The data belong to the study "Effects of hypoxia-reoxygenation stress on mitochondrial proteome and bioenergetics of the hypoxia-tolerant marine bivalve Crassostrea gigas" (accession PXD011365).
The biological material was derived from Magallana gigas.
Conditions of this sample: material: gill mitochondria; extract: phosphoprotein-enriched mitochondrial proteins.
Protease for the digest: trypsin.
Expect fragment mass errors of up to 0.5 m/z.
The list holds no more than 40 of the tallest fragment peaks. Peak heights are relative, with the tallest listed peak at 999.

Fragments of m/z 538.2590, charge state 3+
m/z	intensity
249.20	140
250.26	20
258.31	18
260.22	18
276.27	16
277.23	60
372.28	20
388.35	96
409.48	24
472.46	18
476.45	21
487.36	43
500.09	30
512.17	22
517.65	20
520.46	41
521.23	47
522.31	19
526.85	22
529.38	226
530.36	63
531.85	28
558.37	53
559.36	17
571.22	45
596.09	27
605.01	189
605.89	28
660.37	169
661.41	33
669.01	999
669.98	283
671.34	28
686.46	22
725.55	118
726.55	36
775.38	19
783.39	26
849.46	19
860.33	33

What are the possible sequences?
YLQEQFERNEEK [0.99]

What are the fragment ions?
[(249.20, "a2"), (277.23, "b2"), (388.35, "b3-17 or y3-17"), (476.45, "y7(2+)"), (605.01, "y9(2+) or b9(2+)"), (669.01, "y10(2+)"), (725.55, "y11(2+)")]